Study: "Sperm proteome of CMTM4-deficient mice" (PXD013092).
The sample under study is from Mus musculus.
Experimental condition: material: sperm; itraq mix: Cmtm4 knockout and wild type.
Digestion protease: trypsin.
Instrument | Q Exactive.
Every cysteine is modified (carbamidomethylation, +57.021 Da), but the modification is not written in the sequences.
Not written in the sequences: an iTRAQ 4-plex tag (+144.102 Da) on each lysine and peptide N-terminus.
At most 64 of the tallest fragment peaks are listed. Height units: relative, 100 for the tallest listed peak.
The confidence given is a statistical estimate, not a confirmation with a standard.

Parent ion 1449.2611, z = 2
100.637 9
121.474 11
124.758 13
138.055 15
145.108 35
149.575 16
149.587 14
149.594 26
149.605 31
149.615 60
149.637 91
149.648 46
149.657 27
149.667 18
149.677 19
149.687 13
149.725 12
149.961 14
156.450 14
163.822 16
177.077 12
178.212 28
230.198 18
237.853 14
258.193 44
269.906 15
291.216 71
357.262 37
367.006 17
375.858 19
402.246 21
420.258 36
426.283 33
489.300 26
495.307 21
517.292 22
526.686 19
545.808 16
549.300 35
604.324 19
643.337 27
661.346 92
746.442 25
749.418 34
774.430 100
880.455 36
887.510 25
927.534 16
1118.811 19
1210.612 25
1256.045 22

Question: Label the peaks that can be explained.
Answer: y1 +K 291.22 | y2 +E 420.26 | y3 +E 549.30 | y5 +SI 749.42 | y6 +M 880.46 | y10 1210.61 | b1 +I 258.19 | b2 +V 357.26 | b3 +C 517.29 | b4 +S 604.32 | b5 +G 661.35 | b6 +L 774.43 | b7 +L 887.51 | y2-H2O 402.25 | b5-H2O 643.34 | a1 230.20 | a3 489.30 | intact tag 145.11

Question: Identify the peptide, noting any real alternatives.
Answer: IVCSGLLQASSSNLISGSVMSIEEK, 0.99

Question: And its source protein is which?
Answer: Prenylcysteine oxidase 1 (Pcyox1, Q9CQF9), residues 256 to 280.

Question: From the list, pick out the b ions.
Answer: b1, b2, b3, b4, b5, b6 and b7.

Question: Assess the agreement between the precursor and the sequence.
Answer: The error is -1.8 ppm relative to the theoretical m/z of 1449.2637.

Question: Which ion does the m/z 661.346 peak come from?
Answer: The ion b5 gives the peak at m/z 661.346; it corresponds to the first 5 residues (IVCSG), charge 1+.